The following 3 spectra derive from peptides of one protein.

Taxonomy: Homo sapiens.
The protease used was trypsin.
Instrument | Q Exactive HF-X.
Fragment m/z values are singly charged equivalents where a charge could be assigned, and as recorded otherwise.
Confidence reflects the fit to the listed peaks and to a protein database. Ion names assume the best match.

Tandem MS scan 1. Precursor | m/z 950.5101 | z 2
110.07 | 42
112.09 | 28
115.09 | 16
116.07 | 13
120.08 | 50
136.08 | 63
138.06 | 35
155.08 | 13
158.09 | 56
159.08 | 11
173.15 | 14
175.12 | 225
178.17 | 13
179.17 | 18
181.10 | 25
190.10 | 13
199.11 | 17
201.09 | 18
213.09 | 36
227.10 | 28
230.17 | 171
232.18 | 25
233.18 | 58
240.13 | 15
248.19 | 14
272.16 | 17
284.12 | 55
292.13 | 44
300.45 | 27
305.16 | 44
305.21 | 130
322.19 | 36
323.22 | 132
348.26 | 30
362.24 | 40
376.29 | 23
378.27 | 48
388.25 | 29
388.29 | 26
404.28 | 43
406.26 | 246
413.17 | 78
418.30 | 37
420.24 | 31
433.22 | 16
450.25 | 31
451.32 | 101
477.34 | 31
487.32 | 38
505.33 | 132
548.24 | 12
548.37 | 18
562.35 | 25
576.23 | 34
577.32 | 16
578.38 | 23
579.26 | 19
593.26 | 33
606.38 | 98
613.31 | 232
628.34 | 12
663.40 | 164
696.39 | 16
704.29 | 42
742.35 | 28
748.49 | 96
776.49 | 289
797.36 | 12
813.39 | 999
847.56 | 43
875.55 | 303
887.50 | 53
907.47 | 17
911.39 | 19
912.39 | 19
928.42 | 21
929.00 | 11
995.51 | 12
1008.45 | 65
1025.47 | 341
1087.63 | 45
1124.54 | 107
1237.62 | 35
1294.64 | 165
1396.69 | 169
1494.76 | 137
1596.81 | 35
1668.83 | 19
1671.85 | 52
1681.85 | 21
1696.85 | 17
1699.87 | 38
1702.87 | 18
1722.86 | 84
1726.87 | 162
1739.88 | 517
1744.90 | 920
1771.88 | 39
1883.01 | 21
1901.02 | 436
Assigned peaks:
imm R-NH3 112.09
imm F 120.08
imm Y 136.08
y1-NH3 158.09
internal TG 159.08
y1 175.12
internal AE 201.09
internal PD 213.09
internal TGL 272.16
internal PDA 284.12
internal YQ 292.13
y2-NH3 305.16
whole tag 305.21
y2 322.19
a1 378.27
b1 406.26
internal PDAE 413.17
y3-NH3 433.22
y3 450.25
a2 477.34
b2-H2O 487.32
b2 505.33
internal PDAEY 576.23
a3 578.38
b3 606.38
y4 613.31
b4 663.40
internal PDAEYQ 704.29
y5 742.35
a5 748.49
b5 776.49
y6 813.39
a6 847.56
b6 875.55
y7-NH3 911.39
y7-NH3 isotope 912.39
y7 928.42
y8-NH3 1008.45
y8 1025.47
b8 1087.63
y9 1124.54
y10 1237.62
y11 1294.64
y13 1494.76
Best hit: [TMTpro]-TVTGLVPDAEYQFR (prob. 99%)

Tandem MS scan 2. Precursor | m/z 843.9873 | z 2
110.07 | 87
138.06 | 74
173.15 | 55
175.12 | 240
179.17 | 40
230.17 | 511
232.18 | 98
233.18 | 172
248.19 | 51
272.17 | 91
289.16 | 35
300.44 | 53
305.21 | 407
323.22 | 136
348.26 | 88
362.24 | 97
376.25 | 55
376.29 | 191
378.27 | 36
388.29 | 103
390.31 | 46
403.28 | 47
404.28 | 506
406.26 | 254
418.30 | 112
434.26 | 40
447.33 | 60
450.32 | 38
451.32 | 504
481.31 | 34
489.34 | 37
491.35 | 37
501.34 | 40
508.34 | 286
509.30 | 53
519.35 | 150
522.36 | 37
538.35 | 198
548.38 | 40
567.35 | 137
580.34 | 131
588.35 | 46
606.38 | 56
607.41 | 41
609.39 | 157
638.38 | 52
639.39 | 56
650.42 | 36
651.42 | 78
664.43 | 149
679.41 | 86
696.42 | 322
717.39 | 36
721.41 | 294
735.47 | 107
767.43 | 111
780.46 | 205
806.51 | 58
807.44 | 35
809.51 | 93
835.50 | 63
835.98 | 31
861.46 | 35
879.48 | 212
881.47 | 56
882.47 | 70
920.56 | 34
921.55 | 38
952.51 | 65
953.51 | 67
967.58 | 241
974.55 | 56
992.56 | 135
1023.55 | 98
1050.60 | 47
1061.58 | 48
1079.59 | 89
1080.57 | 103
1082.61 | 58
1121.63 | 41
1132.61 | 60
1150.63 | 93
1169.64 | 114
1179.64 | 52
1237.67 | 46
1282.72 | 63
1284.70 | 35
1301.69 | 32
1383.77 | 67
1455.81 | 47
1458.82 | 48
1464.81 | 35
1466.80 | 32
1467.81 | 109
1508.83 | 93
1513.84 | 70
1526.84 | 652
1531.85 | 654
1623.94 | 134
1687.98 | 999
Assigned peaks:
whole tag 305.21
a1 376.29
b1 404.28
y1 451.32
y2 508.34
b2 567.35
y3 607.41
b3 638.38
y4 664.43
y5 735.47
b4 767.43
y6 806.51
b5 881.47
y7 920.56
y7 isotope 921.55
b6 952.51
b6 isotope 953.51
b7 1023.55
b8 1080.57
b9 1179.64
Best hit: [TMTpro]-VYAENAAGVGK[TMTpro] (prob. 99%)

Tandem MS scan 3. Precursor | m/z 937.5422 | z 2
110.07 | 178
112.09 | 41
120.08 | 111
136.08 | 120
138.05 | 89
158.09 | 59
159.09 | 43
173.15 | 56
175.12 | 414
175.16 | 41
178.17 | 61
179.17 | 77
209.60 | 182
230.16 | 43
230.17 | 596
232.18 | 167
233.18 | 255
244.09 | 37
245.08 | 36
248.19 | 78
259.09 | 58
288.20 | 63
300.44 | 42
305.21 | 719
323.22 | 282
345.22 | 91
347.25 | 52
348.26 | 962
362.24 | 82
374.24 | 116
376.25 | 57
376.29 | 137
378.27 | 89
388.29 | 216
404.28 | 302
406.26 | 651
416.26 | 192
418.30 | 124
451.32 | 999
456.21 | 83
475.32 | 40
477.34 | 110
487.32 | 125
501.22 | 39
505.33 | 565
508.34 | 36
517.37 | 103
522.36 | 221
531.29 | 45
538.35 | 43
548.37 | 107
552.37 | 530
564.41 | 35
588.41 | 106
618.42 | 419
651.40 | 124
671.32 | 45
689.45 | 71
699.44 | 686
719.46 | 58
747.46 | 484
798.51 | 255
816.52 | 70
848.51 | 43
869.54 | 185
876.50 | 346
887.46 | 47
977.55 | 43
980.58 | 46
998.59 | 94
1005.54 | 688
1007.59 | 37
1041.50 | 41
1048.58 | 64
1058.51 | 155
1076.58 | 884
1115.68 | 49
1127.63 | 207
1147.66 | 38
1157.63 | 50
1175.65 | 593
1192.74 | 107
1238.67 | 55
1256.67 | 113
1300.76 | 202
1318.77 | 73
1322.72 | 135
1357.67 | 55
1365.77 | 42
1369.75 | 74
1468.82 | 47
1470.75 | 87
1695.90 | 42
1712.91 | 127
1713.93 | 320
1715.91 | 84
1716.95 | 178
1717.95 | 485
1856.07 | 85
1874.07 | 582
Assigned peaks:
imm F 120.08
internal EE 259.09
whole tag 305.21
a1 378.27
b1 406.26
y1 451.32
a2 477.34
b2-H2O 487.32
internal LEEE 501.22
b2 505.33
y2 552.37
b3 618.42
y3 699.44
a4 719.46
b4 747.46
y4 798.51
a5 848.51
y5 869.54
b5 876.50
a6 977.55
y6-H2O 980.58
y6 998.59
b6 1005.54
a7 1048.58
b7 1076.58
y7 1127.63
a8 1147.66
b8 1175.65
y8-H2O 1238.67
y8 1256.67
b9 1322.72
y9 1369.75
y10 1468.82
precursor 1874.07
Best hit: [TMTpro]-TVLEEEAVFTK[TMTpro] (prob. 99%)

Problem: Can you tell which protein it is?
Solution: Titin (TTN, Q8WZ42).